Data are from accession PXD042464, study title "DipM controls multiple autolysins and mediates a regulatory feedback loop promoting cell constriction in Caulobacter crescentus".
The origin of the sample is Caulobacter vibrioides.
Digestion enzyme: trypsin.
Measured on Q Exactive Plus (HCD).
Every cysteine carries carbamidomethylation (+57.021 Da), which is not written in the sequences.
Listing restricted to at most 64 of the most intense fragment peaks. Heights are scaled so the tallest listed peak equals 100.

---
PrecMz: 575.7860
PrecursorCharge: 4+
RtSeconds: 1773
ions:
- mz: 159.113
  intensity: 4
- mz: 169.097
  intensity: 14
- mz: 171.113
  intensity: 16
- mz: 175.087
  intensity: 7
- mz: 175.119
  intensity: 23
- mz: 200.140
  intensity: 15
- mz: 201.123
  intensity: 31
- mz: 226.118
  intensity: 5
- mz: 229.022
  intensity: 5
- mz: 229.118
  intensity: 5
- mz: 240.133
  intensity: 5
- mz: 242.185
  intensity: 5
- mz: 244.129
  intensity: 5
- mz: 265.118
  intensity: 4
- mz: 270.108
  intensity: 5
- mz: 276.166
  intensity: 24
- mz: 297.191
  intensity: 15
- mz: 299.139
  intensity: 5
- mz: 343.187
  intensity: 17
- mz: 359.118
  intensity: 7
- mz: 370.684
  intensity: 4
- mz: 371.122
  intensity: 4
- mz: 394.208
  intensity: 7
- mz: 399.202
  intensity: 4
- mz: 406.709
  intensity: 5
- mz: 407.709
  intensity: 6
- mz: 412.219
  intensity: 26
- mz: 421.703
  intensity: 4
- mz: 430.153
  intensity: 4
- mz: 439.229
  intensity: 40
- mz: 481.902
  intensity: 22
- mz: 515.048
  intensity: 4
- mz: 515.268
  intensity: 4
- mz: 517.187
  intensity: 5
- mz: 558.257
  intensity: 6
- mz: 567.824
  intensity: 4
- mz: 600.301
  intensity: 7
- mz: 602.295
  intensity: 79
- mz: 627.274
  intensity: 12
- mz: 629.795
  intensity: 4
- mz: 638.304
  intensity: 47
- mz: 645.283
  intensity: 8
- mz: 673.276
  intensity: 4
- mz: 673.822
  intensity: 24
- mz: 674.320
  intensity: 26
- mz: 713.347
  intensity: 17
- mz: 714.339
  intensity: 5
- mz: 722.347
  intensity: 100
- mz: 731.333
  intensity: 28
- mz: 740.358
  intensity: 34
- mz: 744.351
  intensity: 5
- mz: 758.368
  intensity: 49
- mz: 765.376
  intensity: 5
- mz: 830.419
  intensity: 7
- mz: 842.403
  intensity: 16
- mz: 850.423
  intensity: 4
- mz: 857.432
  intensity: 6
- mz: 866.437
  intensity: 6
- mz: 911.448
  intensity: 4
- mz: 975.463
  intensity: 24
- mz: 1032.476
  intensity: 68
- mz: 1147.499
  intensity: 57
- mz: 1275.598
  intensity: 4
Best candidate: IKQDDASVPAKDGPFEYYTR, probability 99%
PTMs: none
Elemental formula: C103H154N26O34
Monoisotopic mass: 2299.1121 Da
Precursor error: +1.2 ppm
Explained intensity: 79%
Bonds covered: 14 of 19
Source protein: Protease II PtrB (ptrB, A0A0H3C724)
Position in protein: 116-135
Observed mass: 2299.115 Da
Assignments: 169.097: internal-PA; 175.119: y(1)+; 200.140: internal-AK; 242.185: b(2)+; 244.129: internal-KD; 265.118: internal-YT; 270.108: internal-DGP; 276.166: y(2)+; 297.191: internal-PAK; 359.118: internal-QDD; 370.684: b(7)-H2O++; 412.219: internal-PAKD; 439.229: y(3)+; 481.902: y(12)+++; 600.301: b(5)+; 602.295: y(4)+; 629.795: y(10)-NH3++; 638.304: y(10)++; 673.822: y(11)++; 674.320: y(11)++ 13C; 713.347: y(12)-H2O++; 722.347: y(12)++; 731.333: y(5)+; 740.358: b(7)-H2O+; 758.368: b(7)+; 842.403: y(15)-NH3++; 857.432: b(8)+; 975.463: y(7)+; 1032.476: y(8)+; 1147.499: y(9)+; 1275.598: y(10)+